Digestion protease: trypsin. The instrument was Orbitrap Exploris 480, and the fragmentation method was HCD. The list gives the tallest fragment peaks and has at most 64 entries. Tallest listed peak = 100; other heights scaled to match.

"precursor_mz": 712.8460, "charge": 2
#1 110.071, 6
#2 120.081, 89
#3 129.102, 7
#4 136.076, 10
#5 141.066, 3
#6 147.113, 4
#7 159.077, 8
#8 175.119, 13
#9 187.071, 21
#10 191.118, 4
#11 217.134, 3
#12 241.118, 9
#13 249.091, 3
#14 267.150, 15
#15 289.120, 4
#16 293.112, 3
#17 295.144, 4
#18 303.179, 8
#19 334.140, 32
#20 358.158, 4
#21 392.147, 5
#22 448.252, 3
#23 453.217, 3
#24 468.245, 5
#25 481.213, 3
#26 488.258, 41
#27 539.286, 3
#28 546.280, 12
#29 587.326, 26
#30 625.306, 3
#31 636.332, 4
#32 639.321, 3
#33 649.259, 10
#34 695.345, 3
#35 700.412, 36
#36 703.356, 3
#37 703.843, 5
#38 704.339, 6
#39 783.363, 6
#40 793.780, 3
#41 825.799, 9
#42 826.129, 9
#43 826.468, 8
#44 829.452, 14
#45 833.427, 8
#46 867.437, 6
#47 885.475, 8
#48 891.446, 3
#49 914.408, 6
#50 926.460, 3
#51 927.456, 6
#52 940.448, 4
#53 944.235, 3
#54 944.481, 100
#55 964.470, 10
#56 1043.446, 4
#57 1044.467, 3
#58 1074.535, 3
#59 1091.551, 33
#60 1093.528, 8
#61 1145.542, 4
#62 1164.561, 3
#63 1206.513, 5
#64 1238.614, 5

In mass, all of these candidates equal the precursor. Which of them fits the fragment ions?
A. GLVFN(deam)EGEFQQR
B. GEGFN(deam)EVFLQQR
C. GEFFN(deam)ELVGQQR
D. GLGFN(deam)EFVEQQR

Answer: C
The counts of b and y ions that match are 2 for A, 4 for B, 13 for C and 2 for D.

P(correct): 0.99
Ions assigned: 175.119 [y1 +R]; 303.179 [y2 +Q]; 488.258 [y4 +GQ]; 587.326 [y5 +V]; 700.412 [y6 +L]; 829.452 [y7 +E]; 944.481 [y8 +N(deam)]; 1091.551 [y9 +F]; 546.280 [y9(2+)]; 1238.614 [y10 +F]; 187.071 [b2 +GE]; 334.140 [b3 +F]; 481.213 [b4 +F]; 927.456 [y8-NH3]; 159.077 [a2]; 453.217 [a4]; 703.843 [precursor-H2O(2+)]; 267.150 [internal-FF-CO]; 295.144 [internal-FF]; 392.147 [internal-FN(deam)E]; 120.081 [imm F]; 704.339 [precursor-H2O(2+)+i]